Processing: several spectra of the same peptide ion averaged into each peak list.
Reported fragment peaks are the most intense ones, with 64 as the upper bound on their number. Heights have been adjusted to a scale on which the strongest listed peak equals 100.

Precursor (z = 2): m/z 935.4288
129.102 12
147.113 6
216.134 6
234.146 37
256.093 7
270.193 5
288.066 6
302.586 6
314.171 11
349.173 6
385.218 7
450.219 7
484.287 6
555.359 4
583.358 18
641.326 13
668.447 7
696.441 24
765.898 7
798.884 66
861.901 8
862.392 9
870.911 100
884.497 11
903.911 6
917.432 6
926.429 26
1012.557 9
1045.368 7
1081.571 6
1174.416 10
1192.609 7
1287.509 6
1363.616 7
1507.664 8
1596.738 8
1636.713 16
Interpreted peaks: 234.146 -> y2, 926.429 -> p-H2O²⁺, 696.441 -> b6, 583.358 -> b5, 1636.713 -> b13, 129.102 -> y1-H2O, 884.497 -> b8, 314.171 -> DVV internal, 1174.416 -> y9, 1012.557 -> b10, 385.218 -> b3, 668.447 -> a6, 450.219 -> y4, 349.173 -> y3, 216.134 -> y2-H2O, 147.113 -> y1, 484.287 -> b4, 1287.509 -> y10, 270.193 -> b2, 555.359 -> a5
Peptide: LRDVVIGMGAC[+305.0682]TDSK (confident, 99%)
Modified residues: glutathionylation on C11
Matched intensity: 46%
Protein match: Purine nucleoside phosphorylase DeoD-type (deoD, P0ABP8)
Location: 101-115

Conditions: In terms of species, the sample is from Escherichia coli. MS2 fragmentation method: HCD.